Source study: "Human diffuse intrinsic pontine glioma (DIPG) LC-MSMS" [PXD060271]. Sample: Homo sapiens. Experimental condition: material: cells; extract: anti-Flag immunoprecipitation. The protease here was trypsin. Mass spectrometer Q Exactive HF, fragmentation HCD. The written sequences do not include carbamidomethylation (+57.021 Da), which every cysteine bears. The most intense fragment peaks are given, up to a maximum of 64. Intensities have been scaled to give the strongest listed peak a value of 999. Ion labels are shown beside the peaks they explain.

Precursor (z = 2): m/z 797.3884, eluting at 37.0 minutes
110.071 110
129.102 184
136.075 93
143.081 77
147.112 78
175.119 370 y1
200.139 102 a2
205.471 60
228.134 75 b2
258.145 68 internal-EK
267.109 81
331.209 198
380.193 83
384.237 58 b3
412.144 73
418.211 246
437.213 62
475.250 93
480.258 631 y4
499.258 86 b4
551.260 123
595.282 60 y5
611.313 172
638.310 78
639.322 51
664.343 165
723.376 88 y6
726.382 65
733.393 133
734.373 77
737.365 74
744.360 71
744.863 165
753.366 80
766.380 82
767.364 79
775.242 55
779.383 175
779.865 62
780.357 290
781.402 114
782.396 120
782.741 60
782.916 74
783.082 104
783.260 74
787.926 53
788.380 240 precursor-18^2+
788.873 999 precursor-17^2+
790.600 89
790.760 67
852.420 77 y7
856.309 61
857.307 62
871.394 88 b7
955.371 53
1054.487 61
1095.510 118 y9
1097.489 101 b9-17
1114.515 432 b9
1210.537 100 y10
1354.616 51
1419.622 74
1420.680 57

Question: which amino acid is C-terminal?
Arginine (R).

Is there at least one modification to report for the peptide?
Negative.

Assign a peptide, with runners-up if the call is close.
NIRDNEEKDSAFR (firm, 99%)

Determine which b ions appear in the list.
b2, b3, b4, b7 and b9.

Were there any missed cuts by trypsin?
It contains 2, located after R3 and K8.

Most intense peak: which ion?
Assignment for m/z 788.873: precursor-17^2+, i.e. the whole peptide after loss of ammonia.